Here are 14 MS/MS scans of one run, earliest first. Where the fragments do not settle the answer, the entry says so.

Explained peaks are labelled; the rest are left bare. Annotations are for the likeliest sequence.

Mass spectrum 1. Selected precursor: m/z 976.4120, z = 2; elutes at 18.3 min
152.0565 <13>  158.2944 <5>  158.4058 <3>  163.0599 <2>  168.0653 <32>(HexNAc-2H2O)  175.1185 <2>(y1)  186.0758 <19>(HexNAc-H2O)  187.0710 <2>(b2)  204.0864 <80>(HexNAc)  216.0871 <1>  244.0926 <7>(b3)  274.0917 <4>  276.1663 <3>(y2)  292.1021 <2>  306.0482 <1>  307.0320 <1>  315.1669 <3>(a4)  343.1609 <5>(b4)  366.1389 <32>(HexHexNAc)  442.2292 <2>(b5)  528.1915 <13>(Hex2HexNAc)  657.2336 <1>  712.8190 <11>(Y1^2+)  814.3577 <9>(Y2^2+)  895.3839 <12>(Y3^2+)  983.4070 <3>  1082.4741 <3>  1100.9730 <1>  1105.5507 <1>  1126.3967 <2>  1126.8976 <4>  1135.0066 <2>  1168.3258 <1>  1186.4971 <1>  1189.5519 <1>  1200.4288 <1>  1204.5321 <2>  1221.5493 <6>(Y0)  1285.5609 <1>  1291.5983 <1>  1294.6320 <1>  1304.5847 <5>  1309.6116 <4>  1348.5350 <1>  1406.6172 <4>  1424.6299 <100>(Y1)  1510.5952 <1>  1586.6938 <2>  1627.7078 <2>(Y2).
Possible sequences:
#1 DAGVVC(cam)TNETR plus an N-glycan near 730 Da; its composition is open	highly likely

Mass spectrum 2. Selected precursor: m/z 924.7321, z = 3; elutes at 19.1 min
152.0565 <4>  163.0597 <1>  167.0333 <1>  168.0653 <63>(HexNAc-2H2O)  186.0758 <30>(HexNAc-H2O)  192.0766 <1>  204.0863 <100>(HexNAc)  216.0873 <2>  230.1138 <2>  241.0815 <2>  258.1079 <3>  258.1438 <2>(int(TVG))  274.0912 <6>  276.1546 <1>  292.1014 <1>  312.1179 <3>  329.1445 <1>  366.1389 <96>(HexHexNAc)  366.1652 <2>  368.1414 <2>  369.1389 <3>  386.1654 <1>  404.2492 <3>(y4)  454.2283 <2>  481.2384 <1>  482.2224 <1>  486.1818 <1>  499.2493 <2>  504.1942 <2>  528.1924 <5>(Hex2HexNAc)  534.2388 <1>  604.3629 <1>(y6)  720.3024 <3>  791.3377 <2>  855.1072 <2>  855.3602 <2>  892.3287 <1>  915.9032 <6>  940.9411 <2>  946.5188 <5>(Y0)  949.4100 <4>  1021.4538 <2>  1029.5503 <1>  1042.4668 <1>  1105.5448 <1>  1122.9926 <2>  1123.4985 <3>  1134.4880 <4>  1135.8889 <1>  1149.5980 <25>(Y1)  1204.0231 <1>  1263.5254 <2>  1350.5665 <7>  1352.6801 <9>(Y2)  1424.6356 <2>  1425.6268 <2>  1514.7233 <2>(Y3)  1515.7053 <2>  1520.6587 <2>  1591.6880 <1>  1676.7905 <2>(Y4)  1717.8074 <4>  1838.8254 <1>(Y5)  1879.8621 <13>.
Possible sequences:
#1 LNDTVGVTK, glycosylated (about 1826 Da of glycan, composition uncertain)	highly likely

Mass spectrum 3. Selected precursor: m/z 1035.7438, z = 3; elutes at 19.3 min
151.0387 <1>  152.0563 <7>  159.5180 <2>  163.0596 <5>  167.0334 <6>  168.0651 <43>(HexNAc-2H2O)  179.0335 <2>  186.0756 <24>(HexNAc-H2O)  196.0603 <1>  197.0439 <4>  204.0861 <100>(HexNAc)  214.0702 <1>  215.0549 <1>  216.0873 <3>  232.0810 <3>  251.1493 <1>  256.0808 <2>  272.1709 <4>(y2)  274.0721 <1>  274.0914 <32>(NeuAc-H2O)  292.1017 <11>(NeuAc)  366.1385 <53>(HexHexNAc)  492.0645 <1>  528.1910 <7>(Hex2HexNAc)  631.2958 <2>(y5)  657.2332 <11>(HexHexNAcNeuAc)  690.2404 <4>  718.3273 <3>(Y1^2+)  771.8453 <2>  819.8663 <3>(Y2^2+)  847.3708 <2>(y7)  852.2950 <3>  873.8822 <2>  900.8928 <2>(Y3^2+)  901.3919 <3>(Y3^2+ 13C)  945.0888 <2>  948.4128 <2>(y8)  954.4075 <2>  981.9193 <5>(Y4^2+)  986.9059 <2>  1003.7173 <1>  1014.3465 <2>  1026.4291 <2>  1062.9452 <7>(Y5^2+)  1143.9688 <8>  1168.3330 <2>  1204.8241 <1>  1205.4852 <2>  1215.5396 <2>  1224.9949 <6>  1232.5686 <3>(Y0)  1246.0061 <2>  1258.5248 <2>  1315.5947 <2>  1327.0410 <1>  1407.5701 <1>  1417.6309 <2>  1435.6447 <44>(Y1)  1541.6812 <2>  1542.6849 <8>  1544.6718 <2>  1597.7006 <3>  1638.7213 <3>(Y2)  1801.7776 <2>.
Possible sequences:
#1 AN(HexNAc3Hex6NeuAc1)VTSENNMPR	highly likely
Modified residues: an N-glycan of composition HexNAc3Hex6NeuAc1 on N2; Error: -0.8 ppm; Order not fixed by the main ion series: A1-V3, S5-E6, N7-M9, P10-R11

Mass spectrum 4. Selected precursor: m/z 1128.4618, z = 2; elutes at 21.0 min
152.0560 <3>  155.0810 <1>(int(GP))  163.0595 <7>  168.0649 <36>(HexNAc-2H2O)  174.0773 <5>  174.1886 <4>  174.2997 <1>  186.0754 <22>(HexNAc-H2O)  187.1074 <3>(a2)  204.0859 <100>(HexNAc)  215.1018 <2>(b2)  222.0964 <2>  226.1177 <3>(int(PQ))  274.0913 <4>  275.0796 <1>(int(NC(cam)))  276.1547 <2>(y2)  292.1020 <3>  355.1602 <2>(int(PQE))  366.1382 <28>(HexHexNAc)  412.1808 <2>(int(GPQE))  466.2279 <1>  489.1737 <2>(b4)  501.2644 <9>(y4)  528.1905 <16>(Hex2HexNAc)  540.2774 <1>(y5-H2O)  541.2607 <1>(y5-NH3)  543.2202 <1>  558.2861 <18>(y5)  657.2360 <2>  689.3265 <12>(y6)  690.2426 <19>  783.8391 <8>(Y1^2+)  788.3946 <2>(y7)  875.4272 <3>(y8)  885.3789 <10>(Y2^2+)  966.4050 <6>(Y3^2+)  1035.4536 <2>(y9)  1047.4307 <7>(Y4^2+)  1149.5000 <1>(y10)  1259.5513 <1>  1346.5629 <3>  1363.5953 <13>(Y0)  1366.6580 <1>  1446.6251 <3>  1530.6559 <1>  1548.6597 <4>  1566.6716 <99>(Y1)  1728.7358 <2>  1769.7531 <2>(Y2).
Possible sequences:
#1 DVNC(cam)SVMGPQEK with an N-glycan of about 892 Da, composition not settled	highly likely

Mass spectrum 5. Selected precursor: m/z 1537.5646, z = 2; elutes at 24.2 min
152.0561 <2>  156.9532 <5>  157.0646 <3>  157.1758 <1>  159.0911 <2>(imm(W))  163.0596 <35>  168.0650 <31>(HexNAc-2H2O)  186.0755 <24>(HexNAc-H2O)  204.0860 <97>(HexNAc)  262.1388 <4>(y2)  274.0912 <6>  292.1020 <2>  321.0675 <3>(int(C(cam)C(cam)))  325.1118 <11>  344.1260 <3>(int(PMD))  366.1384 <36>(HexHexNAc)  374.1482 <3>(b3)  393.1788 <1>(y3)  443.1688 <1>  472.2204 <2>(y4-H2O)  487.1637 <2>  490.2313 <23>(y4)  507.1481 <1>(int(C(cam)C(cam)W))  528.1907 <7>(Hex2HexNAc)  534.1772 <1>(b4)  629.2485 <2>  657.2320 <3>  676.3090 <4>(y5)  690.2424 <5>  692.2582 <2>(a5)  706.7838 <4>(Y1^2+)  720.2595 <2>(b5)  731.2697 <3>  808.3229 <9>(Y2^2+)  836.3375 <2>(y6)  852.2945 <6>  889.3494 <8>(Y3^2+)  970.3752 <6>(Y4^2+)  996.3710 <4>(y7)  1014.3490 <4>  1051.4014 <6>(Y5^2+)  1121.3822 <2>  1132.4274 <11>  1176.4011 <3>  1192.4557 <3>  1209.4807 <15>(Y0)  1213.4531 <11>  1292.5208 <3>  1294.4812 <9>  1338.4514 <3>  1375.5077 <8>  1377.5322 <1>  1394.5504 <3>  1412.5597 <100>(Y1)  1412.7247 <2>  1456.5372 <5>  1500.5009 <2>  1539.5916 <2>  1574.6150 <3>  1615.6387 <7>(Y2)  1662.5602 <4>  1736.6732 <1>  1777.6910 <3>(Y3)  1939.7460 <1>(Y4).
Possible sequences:
#1 VNC(cam)C(cam)WPMDK with an N-glycan of about 1865 Da, composition not settled	highly likely

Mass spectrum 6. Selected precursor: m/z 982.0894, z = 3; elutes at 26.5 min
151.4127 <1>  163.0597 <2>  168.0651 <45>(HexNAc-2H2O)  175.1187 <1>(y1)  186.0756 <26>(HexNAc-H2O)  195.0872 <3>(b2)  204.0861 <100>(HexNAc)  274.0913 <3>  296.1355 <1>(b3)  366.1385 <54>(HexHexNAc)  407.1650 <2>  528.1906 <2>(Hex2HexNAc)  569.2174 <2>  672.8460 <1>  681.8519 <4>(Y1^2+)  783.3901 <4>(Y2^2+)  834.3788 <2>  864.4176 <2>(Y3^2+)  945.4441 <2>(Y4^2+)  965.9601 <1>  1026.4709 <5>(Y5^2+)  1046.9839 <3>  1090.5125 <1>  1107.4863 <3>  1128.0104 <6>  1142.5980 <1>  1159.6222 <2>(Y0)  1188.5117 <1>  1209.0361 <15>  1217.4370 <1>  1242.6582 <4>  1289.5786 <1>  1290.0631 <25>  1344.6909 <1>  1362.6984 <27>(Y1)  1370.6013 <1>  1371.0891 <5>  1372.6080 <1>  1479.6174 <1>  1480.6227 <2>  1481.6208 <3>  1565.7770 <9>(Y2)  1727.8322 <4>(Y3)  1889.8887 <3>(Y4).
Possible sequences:
#1 GHTLTLN(HexNAc4Hex6)FTR	highly likely
Modified residues: an N-glycan of composition HexNAc4Hex6 on N7; Error: -0.9 ppm; Order not fixed by the main ion series: G1-H2, L4-T9

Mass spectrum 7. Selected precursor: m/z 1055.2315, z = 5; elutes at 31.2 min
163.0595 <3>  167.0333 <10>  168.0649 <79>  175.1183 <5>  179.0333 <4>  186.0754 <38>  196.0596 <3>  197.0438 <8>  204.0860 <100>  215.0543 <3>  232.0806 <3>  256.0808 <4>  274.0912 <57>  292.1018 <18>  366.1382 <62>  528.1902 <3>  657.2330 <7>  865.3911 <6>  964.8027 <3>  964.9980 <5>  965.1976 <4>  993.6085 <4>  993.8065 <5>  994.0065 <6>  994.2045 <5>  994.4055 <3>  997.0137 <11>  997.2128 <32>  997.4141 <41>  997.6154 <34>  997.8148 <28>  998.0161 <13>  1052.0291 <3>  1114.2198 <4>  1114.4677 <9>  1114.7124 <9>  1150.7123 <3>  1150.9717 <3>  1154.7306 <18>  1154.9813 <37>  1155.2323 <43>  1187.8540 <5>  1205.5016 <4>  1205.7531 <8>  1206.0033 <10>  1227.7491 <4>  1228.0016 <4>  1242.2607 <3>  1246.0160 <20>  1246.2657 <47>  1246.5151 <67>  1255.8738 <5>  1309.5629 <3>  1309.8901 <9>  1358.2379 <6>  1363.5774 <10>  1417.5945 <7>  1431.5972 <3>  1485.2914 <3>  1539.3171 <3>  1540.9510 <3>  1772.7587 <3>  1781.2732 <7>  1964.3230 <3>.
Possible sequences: unassigned

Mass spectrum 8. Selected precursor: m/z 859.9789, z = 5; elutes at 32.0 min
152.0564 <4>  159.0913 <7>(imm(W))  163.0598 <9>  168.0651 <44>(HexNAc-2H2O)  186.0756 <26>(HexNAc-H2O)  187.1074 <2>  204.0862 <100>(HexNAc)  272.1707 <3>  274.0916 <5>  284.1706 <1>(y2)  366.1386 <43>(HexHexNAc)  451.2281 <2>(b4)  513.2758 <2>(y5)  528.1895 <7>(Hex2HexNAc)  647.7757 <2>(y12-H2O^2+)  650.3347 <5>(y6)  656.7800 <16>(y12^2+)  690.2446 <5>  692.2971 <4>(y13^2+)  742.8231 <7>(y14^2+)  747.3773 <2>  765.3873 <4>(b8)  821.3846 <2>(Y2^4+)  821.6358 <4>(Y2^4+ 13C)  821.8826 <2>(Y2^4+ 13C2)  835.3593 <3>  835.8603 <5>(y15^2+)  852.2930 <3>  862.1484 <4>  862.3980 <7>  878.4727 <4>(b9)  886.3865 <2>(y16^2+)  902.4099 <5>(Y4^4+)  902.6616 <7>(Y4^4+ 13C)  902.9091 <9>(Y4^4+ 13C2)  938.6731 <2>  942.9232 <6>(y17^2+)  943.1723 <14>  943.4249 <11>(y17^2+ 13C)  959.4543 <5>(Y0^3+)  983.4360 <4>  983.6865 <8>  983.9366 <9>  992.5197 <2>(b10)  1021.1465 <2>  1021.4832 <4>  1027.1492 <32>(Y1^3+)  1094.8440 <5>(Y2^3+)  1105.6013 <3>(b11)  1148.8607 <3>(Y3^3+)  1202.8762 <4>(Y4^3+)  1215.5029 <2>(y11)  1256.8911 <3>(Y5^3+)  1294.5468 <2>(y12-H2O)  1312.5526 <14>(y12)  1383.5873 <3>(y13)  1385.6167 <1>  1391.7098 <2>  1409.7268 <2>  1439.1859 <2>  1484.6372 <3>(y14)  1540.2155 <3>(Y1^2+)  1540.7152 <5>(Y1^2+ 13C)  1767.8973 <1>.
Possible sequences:
#1 AEIHGGSLINLTWTAPGDDYDHGTAHK with an N-glycan of about 1420 Da, composition not settled	highly likely

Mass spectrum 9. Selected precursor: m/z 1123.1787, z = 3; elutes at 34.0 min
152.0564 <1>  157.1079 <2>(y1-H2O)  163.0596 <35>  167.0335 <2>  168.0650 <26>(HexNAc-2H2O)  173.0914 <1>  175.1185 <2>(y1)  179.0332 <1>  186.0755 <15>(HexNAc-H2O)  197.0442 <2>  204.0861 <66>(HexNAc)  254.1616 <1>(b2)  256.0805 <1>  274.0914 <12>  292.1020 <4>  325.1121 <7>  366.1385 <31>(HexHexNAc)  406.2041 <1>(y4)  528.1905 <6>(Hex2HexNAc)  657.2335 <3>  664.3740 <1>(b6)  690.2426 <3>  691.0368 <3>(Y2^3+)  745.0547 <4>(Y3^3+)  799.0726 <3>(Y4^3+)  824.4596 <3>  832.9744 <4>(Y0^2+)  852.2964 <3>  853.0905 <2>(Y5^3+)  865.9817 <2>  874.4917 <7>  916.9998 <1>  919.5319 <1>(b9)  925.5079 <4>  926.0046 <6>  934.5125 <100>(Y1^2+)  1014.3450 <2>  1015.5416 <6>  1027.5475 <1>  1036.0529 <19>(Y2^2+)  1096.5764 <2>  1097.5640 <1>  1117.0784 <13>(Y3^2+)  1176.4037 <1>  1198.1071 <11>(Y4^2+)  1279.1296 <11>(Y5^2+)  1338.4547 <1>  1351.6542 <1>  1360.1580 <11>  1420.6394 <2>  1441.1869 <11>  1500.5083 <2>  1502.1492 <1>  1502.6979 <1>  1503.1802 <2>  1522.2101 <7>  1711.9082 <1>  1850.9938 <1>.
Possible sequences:
#1 RPPLAELAALNLSGSR with an N-glycan of about 1703 Da, composition not settled	highly likely

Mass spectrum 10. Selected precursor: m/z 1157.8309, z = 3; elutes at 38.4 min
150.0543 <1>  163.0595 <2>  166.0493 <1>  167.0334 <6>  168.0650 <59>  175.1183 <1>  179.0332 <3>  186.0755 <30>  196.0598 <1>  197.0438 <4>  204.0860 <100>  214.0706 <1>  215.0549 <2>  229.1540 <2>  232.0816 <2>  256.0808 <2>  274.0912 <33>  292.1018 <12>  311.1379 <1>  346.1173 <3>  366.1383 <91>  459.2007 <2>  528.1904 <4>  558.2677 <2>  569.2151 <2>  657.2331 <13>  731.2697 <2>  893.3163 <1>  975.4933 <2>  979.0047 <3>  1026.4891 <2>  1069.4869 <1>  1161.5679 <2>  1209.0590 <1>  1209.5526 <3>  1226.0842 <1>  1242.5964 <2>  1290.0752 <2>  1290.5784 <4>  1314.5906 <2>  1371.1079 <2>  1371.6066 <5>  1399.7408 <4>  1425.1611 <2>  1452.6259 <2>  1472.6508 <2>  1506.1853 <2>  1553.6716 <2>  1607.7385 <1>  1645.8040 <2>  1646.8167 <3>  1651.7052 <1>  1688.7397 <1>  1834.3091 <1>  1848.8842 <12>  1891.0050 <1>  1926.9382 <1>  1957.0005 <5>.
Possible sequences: no peptide assigned

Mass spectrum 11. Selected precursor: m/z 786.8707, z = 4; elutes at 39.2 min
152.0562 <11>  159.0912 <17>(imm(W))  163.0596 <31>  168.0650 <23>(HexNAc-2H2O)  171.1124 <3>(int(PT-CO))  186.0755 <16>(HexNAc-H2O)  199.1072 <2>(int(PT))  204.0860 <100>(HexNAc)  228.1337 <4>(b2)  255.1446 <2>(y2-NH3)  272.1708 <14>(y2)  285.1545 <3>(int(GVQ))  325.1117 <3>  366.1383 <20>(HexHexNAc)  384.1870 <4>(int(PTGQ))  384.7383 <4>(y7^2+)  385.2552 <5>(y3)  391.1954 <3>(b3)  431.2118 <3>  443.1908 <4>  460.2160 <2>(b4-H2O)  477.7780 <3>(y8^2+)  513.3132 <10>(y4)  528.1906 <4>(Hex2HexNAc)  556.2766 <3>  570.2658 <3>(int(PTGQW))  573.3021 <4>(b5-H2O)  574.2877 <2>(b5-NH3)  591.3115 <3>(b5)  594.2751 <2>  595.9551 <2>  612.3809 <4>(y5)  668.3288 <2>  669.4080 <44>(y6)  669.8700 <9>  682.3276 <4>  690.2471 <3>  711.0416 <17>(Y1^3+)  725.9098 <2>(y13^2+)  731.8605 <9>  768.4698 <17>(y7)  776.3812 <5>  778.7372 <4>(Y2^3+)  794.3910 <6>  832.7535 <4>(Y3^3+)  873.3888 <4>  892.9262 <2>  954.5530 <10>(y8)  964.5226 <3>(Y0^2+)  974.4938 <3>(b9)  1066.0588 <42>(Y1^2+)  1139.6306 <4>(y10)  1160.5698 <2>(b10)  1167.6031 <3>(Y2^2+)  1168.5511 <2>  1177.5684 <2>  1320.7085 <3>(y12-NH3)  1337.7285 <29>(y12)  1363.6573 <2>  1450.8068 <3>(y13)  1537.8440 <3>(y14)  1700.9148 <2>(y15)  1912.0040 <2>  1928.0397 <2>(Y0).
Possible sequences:
#1 LN(HexNAc2Hex5)YSLPTGQWVGVQLPR	highly likely
Modified residues: an N-glycan of composition HexNAc2Hex5 on N2; Error: -0.2 ppm; Order not fixed by the main ion series: L1-N2, P6-T7, G8-Q9, P16-R17

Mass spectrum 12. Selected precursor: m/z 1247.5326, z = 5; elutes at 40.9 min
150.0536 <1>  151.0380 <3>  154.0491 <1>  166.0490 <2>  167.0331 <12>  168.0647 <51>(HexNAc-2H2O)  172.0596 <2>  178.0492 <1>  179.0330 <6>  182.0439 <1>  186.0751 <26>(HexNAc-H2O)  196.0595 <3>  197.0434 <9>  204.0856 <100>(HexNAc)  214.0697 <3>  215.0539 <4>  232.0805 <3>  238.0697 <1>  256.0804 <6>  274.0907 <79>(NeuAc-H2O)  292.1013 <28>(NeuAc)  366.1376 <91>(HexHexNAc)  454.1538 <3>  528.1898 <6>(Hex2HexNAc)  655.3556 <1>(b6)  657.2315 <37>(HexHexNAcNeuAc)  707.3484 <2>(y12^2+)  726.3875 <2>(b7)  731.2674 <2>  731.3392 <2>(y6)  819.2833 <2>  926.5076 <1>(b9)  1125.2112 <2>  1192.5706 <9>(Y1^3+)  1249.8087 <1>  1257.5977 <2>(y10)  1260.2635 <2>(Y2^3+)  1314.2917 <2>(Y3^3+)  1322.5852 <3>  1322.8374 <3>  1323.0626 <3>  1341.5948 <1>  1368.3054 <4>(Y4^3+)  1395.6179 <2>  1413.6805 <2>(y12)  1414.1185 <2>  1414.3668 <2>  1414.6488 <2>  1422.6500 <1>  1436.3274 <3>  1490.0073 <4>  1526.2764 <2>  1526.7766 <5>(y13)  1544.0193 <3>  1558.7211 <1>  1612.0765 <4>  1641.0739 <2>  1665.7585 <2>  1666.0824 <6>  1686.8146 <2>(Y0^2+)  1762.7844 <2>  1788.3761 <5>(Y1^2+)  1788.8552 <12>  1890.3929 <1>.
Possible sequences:
#1 FSLLGHASISC(cam)TVEN(HexNAc5Hex6NeuAc3)ETIGVWRPSPPTC(cam)EK	highly likely
Modified residues: carbamidomethylation on C11, an N-glycan of composition HexNAc5Hex6NeuAc3 on N15 and carbamidomethylation on C28; Error: -0.2 ppm; Order not fixed by the main ion series: F1-H6, S8-I9, S10-T17, G19-V20, W21-S24, P25-K30

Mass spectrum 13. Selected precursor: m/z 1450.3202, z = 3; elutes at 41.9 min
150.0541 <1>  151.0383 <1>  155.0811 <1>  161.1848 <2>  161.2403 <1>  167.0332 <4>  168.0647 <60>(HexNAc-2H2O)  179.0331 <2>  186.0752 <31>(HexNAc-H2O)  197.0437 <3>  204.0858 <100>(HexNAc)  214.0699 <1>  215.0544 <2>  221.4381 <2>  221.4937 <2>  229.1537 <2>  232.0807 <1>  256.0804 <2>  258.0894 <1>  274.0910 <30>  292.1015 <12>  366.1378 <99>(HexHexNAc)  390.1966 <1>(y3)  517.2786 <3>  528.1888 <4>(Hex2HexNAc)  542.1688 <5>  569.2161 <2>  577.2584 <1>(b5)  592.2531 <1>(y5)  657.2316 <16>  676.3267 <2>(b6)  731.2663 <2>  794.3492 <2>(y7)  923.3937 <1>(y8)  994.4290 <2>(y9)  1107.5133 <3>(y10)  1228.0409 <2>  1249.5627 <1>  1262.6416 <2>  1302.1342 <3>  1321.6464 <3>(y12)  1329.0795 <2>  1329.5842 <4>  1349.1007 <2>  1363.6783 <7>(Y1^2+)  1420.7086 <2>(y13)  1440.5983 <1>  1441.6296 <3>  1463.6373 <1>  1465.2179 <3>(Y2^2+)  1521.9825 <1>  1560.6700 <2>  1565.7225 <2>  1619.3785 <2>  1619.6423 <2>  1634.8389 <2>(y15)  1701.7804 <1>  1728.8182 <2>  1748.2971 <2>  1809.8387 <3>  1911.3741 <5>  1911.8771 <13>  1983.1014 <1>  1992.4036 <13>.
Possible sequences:
#1 ADDKFVNVTIVTILAETTSDNEK, glycosylated (about 1826 Da of glycan, composition uncertain)	highly likely

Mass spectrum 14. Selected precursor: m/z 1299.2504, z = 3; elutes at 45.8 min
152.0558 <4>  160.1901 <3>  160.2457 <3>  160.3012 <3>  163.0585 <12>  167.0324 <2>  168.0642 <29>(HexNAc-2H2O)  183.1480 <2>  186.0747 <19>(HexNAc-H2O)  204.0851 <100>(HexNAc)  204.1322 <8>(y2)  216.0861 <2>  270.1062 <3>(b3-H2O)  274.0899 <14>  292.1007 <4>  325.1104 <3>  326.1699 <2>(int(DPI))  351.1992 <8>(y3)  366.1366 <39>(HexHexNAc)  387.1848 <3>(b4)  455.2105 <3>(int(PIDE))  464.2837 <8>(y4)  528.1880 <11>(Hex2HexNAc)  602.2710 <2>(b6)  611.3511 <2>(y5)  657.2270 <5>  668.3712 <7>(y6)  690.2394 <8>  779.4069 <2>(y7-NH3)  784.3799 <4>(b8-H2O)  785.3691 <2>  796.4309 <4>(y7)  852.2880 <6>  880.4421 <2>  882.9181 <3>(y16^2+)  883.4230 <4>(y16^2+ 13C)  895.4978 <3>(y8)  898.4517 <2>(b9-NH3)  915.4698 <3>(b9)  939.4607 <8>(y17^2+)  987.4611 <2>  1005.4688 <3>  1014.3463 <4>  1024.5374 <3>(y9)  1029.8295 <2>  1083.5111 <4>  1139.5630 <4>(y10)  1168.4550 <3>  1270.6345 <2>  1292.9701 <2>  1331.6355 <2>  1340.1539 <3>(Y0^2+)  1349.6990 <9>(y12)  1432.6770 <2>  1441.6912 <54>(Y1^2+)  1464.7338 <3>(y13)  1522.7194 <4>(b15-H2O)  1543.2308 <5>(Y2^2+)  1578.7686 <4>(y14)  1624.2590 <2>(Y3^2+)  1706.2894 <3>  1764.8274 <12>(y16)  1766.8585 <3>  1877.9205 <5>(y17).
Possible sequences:
#1 GTEVNTTVIGENDPIDEVQGFLFGK carrying about 1216 Da of N-glycan of unsettled composition	highly likely

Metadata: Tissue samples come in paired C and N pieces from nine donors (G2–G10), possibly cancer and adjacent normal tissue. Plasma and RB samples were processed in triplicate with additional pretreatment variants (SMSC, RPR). Proteins were cut into peptides with trypsin. The data were collected using HCD fragmentation.